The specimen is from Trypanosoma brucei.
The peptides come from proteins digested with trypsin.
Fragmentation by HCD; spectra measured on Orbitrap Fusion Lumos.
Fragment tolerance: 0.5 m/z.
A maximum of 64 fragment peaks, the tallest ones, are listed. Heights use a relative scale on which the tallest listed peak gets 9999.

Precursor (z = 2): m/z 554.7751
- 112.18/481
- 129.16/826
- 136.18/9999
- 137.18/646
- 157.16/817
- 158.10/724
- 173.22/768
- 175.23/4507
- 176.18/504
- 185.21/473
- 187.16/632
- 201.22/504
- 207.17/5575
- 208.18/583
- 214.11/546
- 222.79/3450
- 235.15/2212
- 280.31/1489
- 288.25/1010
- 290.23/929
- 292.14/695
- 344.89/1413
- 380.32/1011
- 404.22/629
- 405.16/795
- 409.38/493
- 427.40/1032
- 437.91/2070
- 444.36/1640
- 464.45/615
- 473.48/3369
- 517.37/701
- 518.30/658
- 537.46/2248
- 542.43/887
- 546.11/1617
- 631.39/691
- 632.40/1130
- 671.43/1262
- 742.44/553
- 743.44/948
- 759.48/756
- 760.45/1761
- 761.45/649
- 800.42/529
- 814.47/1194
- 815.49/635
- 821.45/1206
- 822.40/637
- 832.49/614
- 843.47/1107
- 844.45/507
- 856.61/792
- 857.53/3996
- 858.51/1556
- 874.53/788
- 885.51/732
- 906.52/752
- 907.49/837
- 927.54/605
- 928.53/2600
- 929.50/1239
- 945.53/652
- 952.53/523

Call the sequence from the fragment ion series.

Given a precursor m/z of 554.7751 and a charge of 2+, the neutral mass equals 1107.536 Da.

Start at 19.018 (water plus a proton) and follow the y series from the C-terminus:
y1 175.23: +156.21 = R
y2 288.25: +113.02 = L/I
y3 444.36: +156.11 = R
y? 874.53: +430.17 = residues left unassigned
y? 945.53: +71.00 = A
From the last y ion to the whole peptide (MH+): 163.01 = Y

b-ion series, N-terminus onward, starting at 1.007 (a proton):
b2 235.15: +234.14 = a gap (could be A + Y, or F + S, or H + P, or M(+15.99) + S, in either order)
b3 292.14: +56.99 = G
b? 821.45: +529.31 = residues left unassigned
Taking water and the last b ion from MH+ leaves 269.08 = a gap (could be L/I + R, in either order)

Between the cleavages of b 292.14 and y 444.36, by the precursor mass: 373.05 = residues left unassigned

These singly charged ions give only part of the sequence: YAG<373.05>RLR. Mass does not tell L from I, so L stands for either.

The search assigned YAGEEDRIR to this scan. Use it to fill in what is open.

Gap 373.05 -> EED (373.112)
Calculated mass 1107.531 Da; observed 1107.536 Da.

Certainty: almost certain
What each peak is:
207.17  a2
175.23  y1
473.48  y8(2+)
928.53  y8-NH3
235.15  b2
437.91  y7(2+)
444.36  y3
546.11  p-H2O(2+)
280.31  y4(2+)
344.89  y5(2+)
671.43  y5-NH3
929.50  y8-NH3+i
821.45  b7
427.40  y3-NH3
288.25  y2
542.43  y4-NH3
157.16  y1-H2O
874.53  y7
906.52  a8
292.14  b3
945.53  y8
822.40  b7+i
927.54  y8-H2O
800.42  y6-NH3
409.38  y6(2+)